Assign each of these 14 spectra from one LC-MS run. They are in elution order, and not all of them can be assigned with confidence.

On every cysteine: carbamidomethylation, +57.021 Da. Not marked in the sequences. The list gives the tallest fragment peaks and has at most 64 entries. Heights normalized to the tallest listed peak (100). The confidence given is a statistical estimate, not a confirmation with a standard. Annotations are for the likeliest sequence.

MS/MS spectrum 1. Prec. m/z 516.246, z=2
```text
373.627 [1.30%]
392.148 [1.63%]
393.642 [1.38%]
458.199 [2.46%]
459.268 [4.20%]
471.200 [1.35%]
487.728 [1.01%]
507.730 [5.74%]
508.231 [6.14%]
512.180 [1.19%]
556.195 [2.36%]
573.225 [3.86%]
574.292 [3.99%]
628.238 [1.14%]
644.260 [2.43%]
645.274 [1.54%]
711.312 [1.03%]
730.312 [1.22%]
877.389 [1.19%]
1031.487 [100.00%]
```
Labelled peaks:
m/z 458.199: b(4)+
m/z 459.268: y(4)+
m/z 507.730: precursor-NH3++
m/z 508.231: precursor-NH3++ 13C
m/z 556.195: b(5)-NH3+
m/z 573.225: b(5)+
m/z 574.292: y(5)+
m/z 644.260: b(6)+
m/z 1031.487: precursor+
Proposed sequence: REGDDAVNR (fairly high, 90%)
Elemental formula: C39H66N16O17 | Calculated mass: 1030.4792 Da | Matched intensity: 90% | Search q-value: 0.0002 | From protein: Metalloprotease MmpA (mmpA, Q9A710) | Location: 97-105

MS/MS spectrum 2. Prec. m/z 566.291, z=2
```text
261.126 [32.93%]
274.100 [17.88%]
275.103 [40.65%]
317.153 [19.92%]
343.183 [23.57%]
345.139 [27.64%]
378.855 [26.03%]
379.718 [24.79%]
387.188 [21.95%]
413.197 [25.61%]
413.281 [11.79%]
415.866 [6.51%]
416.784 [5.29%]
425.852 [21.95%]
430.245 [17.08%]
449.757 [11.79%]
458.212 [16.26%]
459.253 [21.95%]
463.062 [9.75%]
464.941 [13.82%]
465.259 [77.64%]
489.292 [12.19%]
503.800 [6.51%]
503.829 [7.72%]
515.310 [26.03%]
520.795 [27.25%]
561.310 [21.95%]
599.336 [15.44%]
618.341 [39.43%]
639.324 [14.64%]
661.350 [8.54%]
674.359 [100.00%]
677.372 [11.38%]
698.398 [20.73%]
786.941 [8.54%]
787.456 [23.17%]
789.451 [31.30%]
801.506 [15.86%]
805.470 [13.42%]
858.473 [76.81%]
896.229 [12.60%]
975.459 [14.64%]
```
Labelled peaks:
m/z 274.100: b(3)+
m/z 345.139: b(4)+
m/z 465.259: y(9)++
m/z 599.336: y(5)-H2O+
m/z 674.359: y(6)+
m/z 787.456: y(7)+
m/z 858.473: y(8)+
Proposed sequence: SDAALGQAKDR (fairly high, 90%)
Elemental formula: C45H78N16O18 | Calculated mass: 1130.5680 Da | Matched intensity: 34% | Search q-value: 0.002 | From protein: site-specific DNA-methyltransferase (adenine-specific) (CCNA_00869, A0A0H3C6H9) | Location: 386-396

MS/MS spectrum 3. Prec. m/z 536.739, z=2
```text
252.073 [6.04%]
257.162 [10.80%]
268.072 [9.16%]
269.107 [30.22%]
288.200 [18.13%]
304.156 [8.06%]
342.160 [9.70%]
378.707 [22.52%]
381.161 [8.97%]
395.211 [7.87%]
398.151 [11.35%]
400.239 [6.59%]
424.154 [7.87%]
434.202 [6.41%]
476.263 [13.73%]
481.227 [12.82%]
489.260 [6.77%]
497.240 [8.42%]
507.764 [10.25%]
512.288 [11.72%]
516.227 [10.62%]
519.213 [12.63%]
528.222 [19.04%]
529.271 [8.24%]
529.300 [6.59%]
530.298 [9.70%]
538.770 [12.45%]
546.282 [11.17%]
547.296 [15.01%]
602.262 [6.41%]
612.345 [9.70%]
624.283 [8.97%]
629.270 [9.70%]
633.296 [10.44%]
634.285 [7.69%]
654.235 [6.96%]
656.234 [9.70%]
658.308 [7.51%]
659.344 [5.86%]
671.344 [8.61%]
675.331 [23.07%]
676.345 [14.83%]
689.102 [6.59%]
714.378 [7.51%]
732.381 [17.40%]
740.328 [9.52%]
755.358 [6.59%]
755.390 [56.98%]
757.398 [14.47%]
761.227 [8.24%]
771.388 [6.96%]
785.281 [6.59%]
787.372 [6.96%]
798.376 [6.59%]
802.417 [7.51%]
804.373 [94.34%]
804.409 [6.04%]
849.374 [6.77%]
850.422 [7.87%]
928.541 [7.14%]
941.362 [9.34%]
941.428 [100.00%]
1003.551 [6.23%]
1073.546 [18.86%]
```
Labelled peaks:
m/z 269.107: b(2)+
m/z 288.200: y(2)+
m/z 398.151: b(3)+
m/z 528.222: precursor-NH3++
m/z 529.271: y(4)-NH3+
m/z 546.282: y(4)+
m/z 656.234: b(5)+
m/z 658.308: y(5)-NH3+
m/z 675.331: y(5)+
m/z 785.281: b(6)+
m/z 804.373: y(6)+
m/z 941.428: y(7)+
Proposed sequence: MHEEEEIR (high, 99%)
Elemental formula: C43H69N13O17S | Calculated mass: 1071.4655 Da | Matched intensity: 39% | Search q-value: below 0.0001 | From protein: GntR-family transcriptional regulator (CCNA_02904, A0A0H3CAZ4) | Location: 126-133

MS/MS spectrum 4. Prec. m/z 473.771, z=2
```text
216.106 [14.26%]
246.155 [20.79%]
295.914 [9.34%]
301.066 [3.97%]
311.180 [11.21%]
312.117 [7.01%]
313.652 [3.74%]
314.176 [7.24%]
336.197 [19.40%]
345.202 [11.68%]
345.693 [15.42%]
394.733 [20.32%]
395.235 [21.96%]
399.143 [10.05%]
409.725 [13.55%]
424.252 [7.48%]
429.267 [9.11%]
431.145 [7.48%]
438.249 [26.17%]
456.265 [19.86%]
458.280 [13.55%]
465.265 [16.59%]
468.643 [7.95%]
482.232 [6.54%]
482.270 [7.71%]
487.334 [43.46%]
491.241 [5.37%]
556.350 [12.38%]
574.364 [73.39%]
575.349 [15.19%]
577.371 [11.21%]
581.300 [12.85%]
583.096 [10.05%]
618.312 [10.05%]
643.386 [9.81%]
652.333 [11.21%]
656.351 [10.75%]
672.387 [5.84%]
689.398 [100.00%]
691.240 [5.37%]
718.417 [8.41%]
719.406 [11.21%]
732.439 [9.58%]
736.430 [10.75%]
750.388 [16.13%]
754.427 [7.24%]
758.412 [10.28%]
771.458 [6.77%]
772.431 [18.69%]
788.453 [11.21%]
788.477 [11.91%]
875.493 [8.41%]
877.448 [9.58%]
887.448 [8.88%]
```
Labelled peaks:
m/z 246.155: y(2)+
m/z 336.197: y(6)-H2O++
m/z 345.202: y(6)++
m/z 394.733: y(7)++
m/z 438.249: y(8)++
m/z 487.334: y(4)+
m/z 556.350: y(5)-H2O+
m/z 574.364: y(5)+
m/z 689.398: y(6)+
m/z 772.431: b(8)+
m/z 788.453: y(7)+
m/z 875.493: y(8)+
Proposed sequence: ASVDSLKAR (high, 99%)
Elemental formula: C39H71N13O14 | Calculated mass: 945.5243 Da | Matched intensity: 46% | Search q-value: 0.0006 | From protein: Aconitate hydratase (acnA, A0A0H3CE29) | Location: 2-10

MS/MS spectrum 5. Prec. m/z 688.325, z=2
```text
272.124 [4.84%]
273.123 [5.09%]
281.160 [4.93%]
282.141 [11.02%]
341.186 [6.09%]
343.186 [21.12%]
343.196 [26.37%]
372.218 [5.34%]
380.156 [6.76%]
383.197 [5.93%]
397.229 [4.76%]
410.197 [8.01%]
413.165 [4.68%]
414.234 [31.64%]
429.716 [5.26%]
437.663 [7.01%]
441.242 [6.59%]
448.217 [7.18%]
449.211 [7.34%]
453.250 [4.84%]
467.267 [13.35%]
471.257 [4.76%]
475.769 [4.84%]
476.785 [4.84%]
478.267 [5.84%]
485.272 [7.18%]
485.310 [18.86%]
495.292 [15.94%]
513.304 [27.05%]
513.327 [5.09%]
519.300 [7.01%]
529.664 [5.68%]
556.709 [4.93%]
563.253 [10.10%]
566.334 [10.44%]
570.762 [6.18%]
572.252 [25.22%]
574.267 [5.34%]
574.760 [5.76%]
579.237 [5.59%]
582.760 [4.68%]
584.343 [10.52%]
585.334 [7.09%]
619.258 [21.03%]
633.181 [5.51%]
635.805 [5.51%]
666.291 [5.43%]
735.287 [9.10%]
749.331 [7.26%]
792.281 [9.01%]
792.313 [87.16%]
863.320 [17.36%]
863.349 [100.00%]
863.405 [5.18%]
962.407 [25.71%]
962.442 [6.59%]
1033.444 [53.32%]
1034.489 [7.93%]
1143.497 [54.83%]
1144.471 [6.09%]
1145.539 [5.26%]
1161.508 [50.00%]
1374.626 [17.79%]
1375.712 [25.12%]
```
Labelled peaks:
m/z 343.196: b(3)+
m/z 414.234: b(4)+
m/z 962.442: y(8)+
m/z 1033.444: b(9)+
Proposed sequence: QLTAM[+15.9949]DIDEPAR (medium, 70%) / another sequence or form (very low, 30%)

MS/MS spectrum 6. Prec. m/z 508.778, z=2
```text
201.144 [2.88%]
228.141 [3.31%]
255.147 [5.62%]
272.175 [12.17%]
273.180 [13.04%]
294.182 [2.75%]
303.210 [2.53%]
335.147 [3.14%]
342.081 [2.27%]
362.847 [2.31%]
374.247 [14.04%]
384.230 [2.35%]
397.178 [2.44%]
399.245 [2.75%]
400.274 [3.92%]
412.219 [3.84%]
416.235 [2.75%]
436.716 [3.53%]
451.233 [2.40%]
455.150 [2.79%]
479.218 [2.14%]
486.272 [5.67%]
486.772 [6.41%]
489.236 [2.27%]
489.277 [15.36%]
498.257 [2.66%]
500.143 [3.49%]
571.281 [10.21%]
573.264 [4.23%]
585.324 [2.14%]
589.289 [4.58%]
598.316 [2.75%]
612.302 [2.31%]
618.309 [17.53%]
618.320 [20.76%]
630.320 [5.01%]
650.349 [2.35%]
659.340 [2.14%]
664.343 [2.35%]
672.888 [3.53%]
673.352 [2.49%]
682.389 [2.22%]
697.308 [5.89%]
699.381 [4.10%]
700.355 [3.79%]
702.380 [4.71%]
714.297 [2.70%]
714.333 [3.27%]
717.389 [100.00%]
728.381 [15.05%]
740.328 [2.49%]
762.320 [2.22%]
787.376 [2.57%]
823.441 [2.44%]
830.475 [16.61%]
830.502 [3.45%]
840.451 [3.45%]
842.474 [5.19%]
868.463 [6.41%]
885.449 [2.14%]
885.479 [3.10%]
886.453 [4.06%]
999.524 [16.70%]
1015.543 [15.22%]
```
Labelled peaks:
m/z 272.175: a(2)+
m/z 303.210: y(2)+
m/z 374.247: y(3)+
m/z 399.245: b(3)+
m/z 489.277: y(4)+
m/z 618.320: y(5)+
m/z 699.381: y(6)-H2O+
m/z 700.355: y(6)-NH3+
m/z 714.333: b(6)+
m/z 717.389: y(6)+
m/z 830.475: y(7)+
Proposed sequence: WIVEDARK (high, 99%)
Elemental formula: C46H73N13O13 | Calculated mass: 1015.5451 Da | Matched intensity: 45% | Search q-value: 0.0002 | From protein: Methyltransferase (CCNA_01246, A0A0H3C7H4) | Location: 184-191

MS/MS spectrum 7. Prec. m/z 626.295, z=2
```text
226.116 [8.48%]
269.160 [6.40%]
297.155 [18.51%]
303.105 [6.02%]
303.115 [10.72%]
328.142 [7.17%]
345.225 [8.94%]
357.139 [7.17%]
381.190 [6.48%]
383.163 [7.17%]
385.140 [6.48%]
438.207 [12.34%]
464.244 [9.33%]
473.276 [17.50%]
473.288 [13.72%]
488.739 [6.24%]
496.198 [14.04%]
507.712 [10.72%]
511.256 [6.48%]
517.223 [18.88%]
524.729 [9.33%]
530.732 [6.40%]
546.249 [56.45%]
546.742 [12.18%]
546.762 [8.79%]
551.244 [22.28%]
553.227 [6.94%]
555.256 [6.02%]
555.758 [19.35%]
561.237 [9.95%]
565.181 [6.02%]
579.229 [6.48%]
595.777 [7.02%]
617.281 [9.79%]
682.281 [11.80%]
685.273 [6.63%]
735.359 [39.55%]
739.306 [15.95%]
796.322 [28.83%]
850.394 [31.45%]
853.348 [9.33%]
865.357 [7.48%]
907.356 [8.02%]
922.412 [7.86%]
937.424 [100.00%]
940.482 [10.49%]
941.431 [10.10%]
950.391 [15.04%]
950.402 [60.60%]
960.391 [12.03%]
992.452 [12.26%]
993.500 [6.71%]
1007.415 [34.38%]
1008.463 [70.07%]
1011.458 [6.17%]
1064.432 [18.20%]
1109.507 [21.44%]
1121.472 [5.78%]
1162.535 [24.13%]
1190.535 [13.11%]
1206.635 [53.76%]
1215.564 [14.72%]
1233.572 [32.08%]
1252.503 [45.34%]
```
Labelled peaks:
m/z 226.116: b(3)-H2O+
m/z 297.155: b(4)-H2O+
m/z 345.225: y(3)+
m/z 473.288: y(4)+
m/z 517.223: b(6)+
m/z 546.249: y(10)-H2O++
m/z 546.742: y(10)-NH3++
m/z 555.256: y(10)++
m/z 617.281: precursor-H2O++
m/z 735.359: y(6)+
m/z 850.394: y(7)+
m/z 907.356: b(9)+
m/z 937.424: y(8)+
m/z 1008.463: y(9)+
m/z 1109.507: y(10)+
m/z 1162.535: y(11)-H2O+
Proposed sequence: AATASDMMQVAR (high, 99%)
Elemental formula: C49H86N16O18S2 | Calculated mass: 1250.5747 Da | Matched intensity: 40% | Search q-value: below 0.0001 | From protein: DUF4350 domain-containing protein (CCNA_00600, A0A0H3C665) | Location: 384-395
Probably mixed in: MGGGPGGGMGGMMR/2 at m/z 626.76, with y(5)+ 551.244, y(6)+ 682.281, y(7)+ 739.306, y(8)+ 796.322, y(9)+ 853.348, y(10)+ 950.402, y(11)+ 1007.415, y(13)+ 1121.472

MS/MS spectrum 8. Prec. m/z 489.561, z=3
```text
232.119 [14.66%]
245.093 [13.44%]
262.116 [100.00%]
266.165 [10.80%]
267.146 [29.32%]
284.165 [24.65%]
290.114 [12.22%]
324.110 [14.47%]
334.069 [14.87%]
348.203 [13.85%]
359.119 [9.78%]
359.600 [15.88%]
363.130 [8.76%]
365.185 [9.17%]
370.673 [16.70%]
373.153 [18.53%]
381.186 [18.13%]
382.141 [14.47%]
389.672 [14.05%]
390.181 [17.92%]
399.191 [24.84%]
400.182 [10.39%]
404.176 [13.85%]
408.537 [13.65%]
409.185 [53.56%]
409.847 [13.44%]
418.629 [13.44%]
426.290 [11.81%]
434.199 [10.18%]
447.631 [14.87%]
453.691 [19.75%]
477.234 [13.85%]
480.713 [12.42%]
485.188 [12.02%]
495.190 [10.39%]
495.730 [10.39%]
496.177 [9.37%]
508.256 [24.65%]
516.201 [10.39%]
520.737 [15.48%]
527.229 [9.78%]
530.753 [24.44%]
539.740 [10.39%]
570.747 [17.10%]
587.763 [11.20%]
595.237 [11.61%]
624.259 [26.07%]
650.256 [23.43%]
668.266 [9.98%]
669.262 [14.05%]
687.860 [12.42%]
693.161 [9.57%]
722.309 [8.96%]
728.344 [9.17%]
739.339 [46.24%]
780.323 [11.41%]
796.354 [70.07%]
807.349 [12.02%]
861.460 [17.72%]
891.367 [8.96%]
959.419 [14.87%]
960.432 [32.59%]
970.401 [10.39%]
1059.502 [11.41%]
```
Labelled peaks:
m/z 267.146: a(2)+
m/z 359.119: internal NED
m/z 381.186: a(3)+
m/z 389.672: y(7)-H2O++
m/z 399.191: y(3)+
m/z 409.185: b(3)+
m/z 496.177: internal NEDH
m/z 508.256: b(4)+
m/z 520.737: y(9)-H2O++
m/z 722.309: y(6)-NH3+
m/z 728.344: b(6)+
m/z 739.339: y(6)+
m/z 796.354: y(7)+
m/z 959.419: y(8)+
Proposed sequence: FFNVYGPNEDHK (fairly high, 90%)
Elemental formula: C68H91N17O20 | Calculated mass: 1465.6626 Da | Matched intensity: 30% | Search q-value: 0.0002 | From protein: ADP-L-glycero-D-manno-heptose-6-epimerase (hldD, A0A0H3C831) | Location: 178-189

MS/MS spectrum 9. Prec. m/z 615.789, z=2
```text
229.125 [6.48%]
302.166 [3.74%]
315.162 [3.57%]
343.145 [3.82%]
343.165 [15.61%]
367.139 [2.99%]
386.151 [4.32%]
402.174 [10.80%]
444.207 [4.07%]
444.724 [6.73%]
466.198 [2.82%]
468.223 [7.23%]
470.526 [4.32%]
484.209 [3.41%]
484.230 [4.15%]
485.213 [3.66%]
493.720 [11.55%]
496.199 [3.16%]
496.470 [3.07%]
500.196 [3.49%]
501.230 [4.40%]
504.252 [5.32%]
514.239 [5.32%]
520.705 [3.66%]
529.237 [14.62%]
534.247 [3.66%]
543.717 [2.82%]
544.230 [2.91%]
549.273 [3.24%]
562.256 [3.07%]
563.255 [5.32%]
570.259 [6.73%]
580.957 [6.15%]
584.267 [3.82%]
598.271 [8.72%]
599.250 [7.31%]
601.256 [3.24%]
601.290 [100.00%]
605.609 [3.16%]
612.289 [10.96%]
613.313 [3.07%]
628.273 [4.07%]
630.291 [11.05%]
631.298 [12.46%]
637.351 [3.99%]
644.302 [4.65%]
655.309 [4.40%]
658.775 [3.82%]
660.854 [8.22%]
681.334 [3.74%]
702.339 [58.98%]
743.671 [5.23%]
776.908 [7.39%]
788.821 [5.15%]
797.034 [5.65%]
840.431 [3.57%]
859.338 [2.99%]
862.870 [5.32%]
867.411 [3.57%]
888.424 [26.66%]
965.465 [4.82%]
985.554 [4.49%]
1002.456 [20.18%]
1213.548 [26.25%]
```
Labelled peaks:
m/z 315.162: a(3)+
m/z 343.165: b(3)+
m/z 402.174: internal NWT
m/z 529.237: b(4)+
m/z 549.273: y(9)-H2O++
m/z 584.267: y(5)-NH3+
m/z 601.290: y(5)+
m/z 630.291: b(5)+
m/z 702.339: y(6)+
m/z 888.424: y(7)+
m/z 1002.456: y(8)+
Proposed sequence: DLNWTPEAER (fairly high, 90%)
Elemental formula: C53H79N15O19 | Calculated mass: 1229.5677 Da | Matched intensity: 49% | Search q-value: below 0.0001 | From protein: GTP pyrophosphokinase rsh (spoT, A0A0H3C9W6) | Location: 652-661

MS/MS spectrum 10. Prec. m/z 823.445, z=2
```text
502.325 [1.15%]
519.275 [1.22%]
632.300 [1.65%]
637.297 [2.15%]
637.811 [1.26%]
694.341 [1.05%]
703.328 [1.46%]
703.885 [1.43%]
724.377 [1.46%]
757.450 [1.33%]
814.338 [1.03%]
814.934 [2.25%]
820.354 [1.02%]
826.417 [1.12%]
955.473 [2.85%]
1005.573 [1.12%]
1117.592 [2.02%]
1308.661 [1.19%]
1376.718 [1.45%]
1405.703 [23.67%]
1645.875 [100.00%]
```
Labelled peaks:
m/z 502.325: y(4)+
m/z 637.297: b(13)++
m/z 757.450: y(7)+
m/z 814.934: precursor-NH3++
m/z 1005.573: y(9)+
m/z 1645.875: precursor+
Proposed sequence: KAAPASDFTPSAEIIK (fairly high, 90%)
Elemental formula: C74H120N18O24 | Calculated mass: 1644.8723 Da | Matched intensity: 71% | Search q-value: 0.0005 | From protein: Aminopeptidase (CCNA_02933, A0A0H3CBT6) | Location: 42-57

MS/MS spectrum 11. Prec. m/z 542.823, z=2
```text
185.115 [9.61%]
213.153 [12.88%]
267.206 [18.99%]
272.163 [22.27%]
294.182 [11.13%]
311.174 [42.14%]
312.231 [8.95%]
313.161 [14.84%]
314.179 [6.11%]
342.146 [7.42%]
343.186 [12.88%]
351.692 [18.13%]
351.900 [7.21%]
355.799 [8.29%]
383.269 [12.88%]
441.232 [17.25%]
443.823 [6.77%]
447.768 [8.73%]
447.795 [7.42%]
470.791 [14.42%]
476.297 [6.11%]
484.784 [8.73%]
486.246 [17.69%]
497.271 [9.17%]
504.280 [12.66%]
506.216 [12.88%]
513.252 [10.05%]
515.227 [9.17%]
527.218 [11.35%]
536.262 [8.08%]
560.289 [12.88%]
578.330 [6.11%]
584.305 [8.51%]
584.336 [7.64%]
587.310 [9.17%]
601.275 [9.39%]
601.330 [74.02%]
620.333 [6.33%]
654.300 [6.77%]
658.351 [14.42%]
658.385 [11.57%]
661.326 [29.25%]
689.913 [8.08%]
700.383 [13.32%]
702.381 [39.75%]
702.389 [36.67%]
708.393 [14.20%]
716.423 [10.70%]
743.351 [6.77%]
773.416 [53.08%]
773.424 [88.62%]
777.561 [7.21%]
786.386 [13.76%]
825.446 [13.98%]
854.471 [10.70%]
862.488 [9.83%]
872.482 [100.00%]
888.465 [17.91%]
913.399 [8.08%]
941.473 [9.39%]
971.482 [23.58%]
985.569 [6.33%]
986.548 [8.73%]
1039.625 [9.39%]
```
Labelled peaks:
m/z 272.163: internal VAT
m/z 312.231: b(3)+
m/z 351.692: y(6)++
m/z 383.269: b(4)+
m/z 504.280: y(4)+
m/z 584.305: y(5)-NH3+
m/z 601.330: y(5)+
m/z 702.381: y(6)+
m/z 773.416: y(7)+
m/z 854.471: y(8)-H2O+
m/z 872.482: y(8)+
m/z 985.569: y(9)+
Proposed sequence: VLVATPLSER (high, 99%)
Elemental formula: C48H85N13O15 | Calculated mass: 1083.6288 Da | Matched intensity: 34% | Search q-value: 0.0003 | From protein: Cyanophycinase (CCNA_00613, A0A0H3C454) | Location: 360-369

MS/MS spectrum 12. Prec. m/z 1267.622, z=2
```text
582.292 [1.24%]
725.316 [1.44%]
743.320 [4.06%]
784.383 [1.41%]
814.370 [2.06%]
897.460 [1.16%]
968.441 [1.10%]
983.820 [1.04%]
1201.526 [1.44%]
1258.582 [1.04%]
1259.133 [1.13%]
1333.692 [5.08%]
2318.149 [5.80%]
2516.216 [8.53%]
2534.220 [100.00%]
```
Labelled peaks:
m/z 725.316: b(8)-H2O+
m/z 743.320: b(8)+
m/z 784.383: y(8)+
m/z 814.370: b(9)+
m/z 897.460: y(9)+
m/z 968.441: b(11)-H2O+
m/z 1201.526: b(13)+
m/z 1333.692: y(13)+
m/z 2318.149: y(24)+
m/z 2534.220: precursor+
Proposed sequence: DTPSGDAVATATNPEPILGFSSTSAK (low, 60%) / another sequence or form (low, 40%)

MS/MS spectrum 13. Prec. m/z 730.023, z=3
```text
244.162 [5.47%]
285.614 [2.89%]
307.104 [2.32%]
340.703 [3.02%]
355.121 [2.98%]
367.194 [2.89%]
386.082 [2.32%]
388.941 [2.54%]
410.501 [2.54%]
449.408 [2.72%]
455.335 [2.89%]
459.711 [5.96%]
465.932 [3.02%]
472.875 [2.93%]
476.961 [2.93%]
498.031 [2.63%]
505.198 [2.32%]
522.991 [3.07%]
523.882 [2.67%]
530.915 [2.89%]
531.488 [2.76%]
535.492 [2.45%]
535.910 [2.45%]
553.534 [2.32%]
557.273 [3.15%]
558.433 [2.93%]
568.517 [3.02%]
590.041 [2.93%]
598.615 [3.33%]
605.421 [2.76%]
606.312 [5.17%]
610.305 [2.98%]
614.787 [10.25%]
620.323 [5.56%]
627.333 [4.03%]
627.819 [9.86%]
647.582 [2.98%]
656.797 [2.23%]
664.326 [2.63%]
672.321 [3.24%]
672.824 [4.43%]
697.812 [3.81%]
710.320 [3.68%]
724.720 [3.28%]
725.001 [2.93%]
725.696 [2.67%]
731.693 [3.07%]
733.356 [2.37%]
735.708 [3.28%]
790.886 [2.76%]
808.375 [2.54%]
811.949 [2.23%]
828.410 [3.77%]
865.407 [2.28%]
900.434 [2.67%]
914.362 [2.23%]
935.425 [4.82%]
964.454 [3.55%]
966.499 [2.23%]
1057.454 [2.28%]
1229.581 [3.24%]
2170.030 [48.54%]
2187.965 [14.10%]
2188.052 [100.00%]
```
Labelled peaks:
m/z 244.162: y(2)+
m/z 355.121: b(3)-H2O+
m/z 557.273: b(10)-H2O++
m/z 627.333: y(11)++
m/z 672.321: b(12)-H2O++
m/z 672.824: b(12)-NH3++
m/z 935.425: b(8)+
m/z 964.454: b(17)-NH3++
m/z 2188.052: precursor+
Proposed sequence: QEDPKAEHPVVMAMSFFPK (low, 60%) / another sequence or form (low, 40%)

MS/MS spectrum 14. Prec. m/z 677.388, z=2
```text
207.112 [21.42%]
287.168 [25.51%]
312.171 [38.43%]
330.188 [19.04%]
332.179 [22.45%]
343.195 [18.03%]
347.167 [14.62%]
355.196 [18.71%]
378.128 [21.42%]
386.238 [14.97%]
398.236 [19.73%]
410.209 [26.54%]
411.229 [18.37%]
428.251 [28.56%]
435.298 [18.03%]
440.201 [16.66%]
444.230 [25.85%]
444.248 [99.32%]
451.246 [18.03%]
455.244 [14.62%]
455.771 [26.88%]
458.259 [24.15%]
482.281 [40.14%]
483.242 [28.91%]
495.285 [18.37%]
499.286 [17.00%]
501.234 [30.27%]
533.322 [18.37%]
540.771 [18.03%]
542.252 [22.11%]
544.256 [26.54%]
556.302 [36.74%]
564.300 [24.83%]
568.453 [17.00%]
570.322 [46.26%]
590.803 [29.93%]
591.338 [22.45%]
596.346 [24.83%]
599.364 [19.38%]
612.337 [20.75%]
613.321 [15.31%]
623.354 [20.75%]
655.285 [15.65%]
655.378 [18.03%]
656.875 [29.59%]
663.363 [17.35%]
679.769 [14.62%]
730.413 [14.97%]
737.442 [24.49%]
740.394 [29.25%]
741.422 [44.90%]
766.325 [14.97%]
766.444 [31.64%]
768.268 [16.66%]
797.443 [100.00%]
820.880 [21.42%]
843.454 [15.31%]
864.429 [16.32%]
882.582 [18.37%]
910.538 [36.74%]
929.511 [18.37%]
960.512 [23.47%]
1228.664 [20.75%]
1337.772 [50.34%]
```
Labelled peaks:
m/z 355.196: internal PGVT
m/z 428.251: b(5)+
m/z 444.248: y(5)+
m/z 499.286: b(6)+
m/z 570.322: b(7)+
m/z 766.444: y(9)-H2O+
m/z 797.443: b(10)+
m/z 910.538: b(11)+
Proposed sequence: SGAVIAAVGALPGVTA (fairly high, 90%)
Elemental formula: C60H104N16O19 | Calculated mass: 1352.7664 Da | Matched intensity: 23% | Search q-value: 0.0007 | From protein: Histidine ammonia-lyase (hutH, B8H2S1) | Location: 498-513

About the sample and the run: Taxon: Caulobacter vibrioides NA1000. Recorded for this sample: strain: NA1000; medium: PYE. Proteins were subjected to digestion with trypsin. Instrument used: timsTOF Pro.